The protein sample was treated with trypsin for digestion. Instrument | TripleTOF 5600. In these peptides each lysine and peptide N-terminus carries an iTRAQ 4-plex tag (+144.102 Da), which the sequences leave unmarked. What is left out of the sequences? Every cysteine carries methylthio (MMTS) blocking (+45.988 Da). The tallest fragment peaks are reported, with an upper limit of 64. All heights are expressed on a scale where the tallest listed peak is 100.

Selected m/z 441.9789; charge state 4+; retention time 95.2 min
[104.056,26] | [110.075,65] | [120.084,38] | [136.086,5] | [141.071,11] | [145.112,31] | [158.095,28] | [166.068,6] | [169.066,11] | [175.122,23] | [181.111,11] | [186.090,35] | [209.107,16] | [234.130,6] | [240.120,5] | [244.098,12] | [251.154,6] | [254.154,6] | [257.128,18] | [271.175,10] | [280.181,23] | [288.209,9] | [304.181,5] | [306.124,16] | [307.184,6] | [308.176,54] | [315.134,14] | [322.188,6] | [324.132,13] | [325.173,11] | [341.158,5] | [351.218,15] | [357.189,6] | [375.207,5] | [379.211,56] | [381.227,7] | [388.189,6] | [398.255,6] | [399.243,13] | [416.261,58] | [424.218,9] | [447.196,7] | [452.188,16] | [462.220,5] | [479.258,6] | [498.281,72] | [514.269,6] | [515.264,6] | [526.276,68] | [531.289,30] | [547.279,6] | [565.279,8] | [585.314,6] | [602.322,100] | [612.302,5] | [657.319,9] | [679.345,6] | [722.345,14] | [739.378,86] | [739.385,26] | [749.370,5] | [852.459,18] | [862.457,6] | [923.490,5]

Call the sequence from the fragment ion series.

The 4+ precursor at m/z 441.9789 corresponds to a neutral mass of 1763.886 Da.

y ladder (C-terminus first), start = water + proton (19.018):
y1 175.122: +156.104 = R
y3 416.261: +241.139 = possibly L/I + Q (order not shown)
y4 531.289: +115.028 = D
y5 602.322: +71.033 = A
y6 739.385: +137.063 = H
y7 852.459: +113.074 = L/I
y8 923.490: +71.031 = A
Interval from the last y ion to the full peptide (MH+): 841.40 = a gap (residues unknown)

b ladder, read from the N-terminal end, beginning with a proton (1.007):
b1 308.176: +307.169 = Y with the terminal +144.10
b2 379.211: +71.035 = A
b3 526.276: +147.065 = F
b4 657.319: +131.043 = M

Given the precursor mass, the b ion at 657.319 and the y ion at 923.490 break bonds that are 185.09 apart: possibly A + N, or G + Q (order not shown)

Reading, N- to C-terminus: YAFM[185.09 Da]ALHAD[241.139 Da]R (unresolved stretches are given as masses). L = Leu or Ile.

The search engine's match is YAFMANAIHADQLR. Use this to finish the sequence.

185.09 Da is AN, whose residues add up to 185.080.
241.139 Da is QL, whose residues add up to 241.143.
Its calculated mass is 1763.890 Da, and the precursor gives 1763.886.

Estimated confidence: 99%
Ions assigned:
  158.095 y1-NH3
  175.122 y1
  271.175 y2-NH3
  280.181 a1
  308.176 b1
  322.188 internal AIH
  324.132 internal HAD
  351.218 a2
  379.211 b2
  399.243 y3-NH3
  416.261 y3
  452.188 internal HADQ
  498.281 a3
  514.269 y4-NH3
  526.276 b3
  531.289 y4
  602.322 y5
  657.319 b4
  722.345 y6-NH3
  739.385 y6
  852.459 y7
  923.490 y8